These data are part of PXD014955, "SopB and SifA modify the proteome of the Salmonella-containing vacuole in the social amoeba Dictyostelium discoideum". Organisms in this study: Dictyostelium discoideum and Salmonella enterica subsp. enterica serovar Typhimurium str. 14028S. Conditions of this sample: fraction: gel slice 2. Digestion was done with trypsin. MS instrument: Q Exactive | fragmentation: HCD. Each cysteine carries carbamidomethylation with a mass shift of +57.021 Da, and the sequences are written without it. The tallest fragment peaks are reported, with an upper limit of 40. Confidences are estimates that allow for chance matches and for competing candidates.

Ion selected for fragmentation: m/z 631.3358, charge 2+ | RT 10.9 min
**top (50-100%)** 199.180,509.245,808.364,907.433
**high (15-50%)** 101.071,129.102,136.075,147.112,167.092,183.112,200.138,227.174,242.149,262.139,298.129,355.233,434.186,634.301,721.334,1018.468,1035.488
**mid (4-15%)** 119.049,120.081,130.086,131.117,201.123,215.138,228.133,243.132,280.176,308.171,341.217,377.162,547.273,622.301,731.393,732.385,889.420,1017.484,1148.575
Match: ILQVSSSIGDDK, 99%
Modifications: none | Calculated mass: 1260.6561 Da | Precursor mass error: +0.7 ppm | Intensity explained: 86% | From protein: DOCK family protein (zizB, Q54CA8) | Location: 479-490 | Residues the ladder does not order: none
What each peak is: 199.18 -> a2, 808.36 -> y8, 907.43 -> y9, 509.25 -> y10-H2O++, 227.17 -> b2, 434.19 -> y4, 355.23 -> b3, 101.07 -> immonium Q, 1018.47 -> y10-NH3, 1035.49 -> y10, 262.14 -> y2, 242.15 -> internal LQ, 721.33 -> y7, 634.30 -> y6, 129.10 -> y1-H2O, 200.14 -> internal QV-CO, 147.11 -> y1, 183.11 -> internal SI-H2O, 547.27 -> y5, 130.09 -> y1-NH3, 1017.48 -> y10-H2O, 228.13 -> internal QV, 889.42 -> y9-H2O, 1148.58 -> y11, 341.22 -> internal LQV, 201.12 -> internal SI, 377.16 -> y3